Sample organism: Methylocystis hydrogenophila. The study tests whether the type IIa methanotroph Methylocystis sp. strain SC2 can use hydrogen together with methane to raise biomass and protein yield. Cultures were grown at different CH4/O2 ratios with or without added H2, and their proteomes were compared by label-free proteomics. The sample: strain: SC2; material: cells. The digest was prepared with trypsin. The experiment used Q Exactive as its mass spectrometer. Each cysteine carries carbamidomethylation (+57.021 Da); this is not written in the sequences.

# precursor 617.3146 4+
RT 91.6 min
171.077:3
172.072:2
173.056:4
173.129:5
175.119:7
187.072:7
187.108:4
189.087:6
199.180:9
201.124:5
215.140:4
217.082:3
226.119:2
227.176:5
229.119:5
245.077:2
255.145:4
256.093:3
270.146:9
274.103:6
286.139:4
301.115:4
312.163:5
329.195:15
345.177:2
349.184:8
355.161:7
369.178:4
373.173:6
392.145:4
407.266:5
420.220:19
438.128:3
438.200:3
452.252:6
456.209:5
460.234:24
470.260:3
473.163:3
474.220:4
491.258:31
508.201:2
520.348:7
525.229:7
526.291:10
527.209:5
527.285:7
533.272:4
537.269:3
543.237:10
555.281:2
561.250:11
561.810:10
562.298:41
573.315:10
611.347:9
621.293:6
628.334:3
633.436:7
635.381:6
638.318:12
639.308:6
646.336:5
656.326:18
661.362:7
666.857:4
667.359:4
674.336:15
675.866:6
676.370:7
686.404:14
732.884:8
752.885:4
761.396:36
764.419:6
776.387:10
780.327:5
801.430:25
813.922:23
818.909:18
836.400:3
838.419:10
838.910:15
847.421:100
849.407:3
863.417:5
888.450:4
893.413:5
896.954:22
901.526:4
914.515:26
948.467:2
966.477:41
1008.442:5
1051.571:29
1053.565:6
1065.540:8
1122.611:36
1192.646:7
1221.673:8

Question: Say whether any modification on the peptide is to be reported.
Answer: No reportable modification.

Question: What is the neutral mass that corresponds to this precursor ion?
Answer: 2465.229 Da, i.e. (m/z − 1.00728) × 4.

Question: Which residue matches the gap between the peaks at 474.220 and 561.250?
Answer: For a gap of 87.030, the match is serine (S), with residue mass 87.032.

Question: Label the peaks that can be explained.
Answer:
175.12: y1 +R
329.20: y3 +GP
460.23: y4 +M
573.32: y5 +I
686.40: y6 +L
801.43: y7 +D
914.52: y8 +I
1051.57: y9 +H
526.29: y9^2
1122.61: y10 +A
561.81: y10^2
1221.67: y11 +V
611.35: y11^2
675.87: y12^2 +E
732.88: y13^2 +N
761.40: y14^2 +G
818.91: y15^2 +D
847.42: y16^2 +G
896.95: y17^2 +V
189.09: b2 +TS
345.18: b4 +VG
474.22: b5 +E
561.25: b6 +S
674.34: b7 +L
255.15: y2-17
312.16: y3-17
666.86: y12-18^2
752.89: y14-17^2
838.42: y16-18^2
838.91: y16-17^2
888.45: y17-17^2
171.08: b2-18
270.15: b3-18
456.21: b5-18
543.24: b6-18
656.33: b7-18
172.07: int(GN)
173.06: int(GD)
173.13: int(SL-28)
187.07: int(GE)
187.11: int(SV)
199.18: int(LI-28)
201.12: int(SL)
217.08: int(ES)
227.18: int(LI)
229.12: int(EV)
256.09: int(GES-18)
274.10: int(GES)
286.14: int(VGE)
301.12: int(GNE)
373.17: int(SVGE)
667.36: y12-18^2 M+1
676.37: y12^2 M+1

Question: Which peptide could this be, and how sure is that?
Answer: TSVGESLVGDGNEVAHIDLIMGPR
P(correct): 0.99

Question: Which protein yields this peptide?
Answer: 5,6,7,8-tetrahydromethanopterin hydro-lyase (fae, A0A3G8M758, Methylocystis rosea), residues 27 to 50.

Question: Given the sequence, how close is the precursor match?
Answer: The m/z calculates to 617.3128, so the error is +2.9 ppm.